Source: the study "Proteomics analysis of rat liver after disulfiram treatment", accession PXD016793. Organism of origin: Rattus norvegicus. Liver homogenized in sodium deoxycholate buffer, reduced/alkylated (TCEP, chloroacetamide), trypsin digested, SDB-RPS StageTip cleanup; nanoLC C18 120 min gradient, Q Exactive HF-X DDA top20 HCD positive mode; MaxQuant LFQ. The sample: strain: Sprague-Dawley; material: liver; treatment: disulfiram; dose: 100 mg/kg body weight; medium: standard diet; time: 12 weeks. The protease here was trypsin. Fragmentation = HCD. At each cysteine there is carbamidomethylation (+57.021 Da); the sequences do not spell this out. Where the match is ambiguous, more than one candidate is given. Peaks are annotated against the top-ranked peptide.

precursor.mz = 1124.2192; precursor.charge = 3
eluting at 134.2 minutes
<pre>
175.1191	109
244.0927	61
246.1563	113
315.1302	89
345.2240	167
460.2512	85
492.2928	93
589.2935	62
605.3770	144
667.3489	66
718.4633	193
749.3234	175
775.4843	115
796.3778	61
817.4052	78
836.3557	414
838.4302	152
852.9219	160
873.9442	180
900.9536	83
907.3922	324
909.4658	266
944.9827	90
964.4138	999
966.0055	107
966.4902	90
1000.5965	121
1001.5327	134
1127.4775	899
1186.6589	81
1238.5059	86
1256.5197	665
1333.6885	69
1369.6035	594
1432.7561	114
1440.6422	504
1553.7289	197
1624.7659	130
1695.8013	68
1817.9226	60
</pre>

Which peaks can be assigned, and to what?
175.1191 is y1 +R | 246.1563 is y2 +A | 345.2240 is y3 +V | 460.2512 is y4 +D | 589.2935 is y5 +E | 749.3234 is y6 +C | 836.3557 is y7 +S | 907.3922 is y8 +A | 964.4138 is y9 +G | 1127.4775 is y10 +Y | 1256.5197 is y11 +E | 1369.6035 is y12 +L | 1440.6422 is y13 +A | 1553.7289 is y14 +L | 1624.7659 is y15 +A | 1695.8013 is y16 +A | 492.2928 is b5 | 605.3770 is b6 +I | 718.4633 is b7 +L | 775.4843 is b8 +G | 1000.5965 is b11 +PGA | 1186.6589 is b13 +GE | 1333.6885 is b14 +M(+15.99) | 667.3489 is b14^2+ | 1432.7561 is b15 +V | 838.4302 is b17^2+ +NE | 873.9442 is b18^2+ +A | 1817.9226 is b19 +A | 909.4658 is b19^2+ | 966.0055 is b20^2+ +L | 1001.5327 is b21^2+ +A | 1238.5059 is y11-H2O | 900.9536 is b19-NH3^2+ | 244.0927 is internal NE | 315.1302 is internal NEA

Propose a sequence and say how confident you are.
{"ILGAHILGPGAGEM(+15.99)VNEAALALEYGASCEDVAR": "99%"}

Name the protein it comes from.
Dihydrolipoyl dehydrogenase, mitochondrial (Dld, Q6P6R2), residues 450 to 482.

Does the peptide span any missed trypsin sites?
None were missed.

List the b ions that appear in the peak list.
b5, b6, b7, b8, b11, b13, b14, b15, b17, b18, b19, b20 and b21.

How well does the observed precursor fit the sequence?
Expected m/z 1124.2184; deviation +0.7 ppm.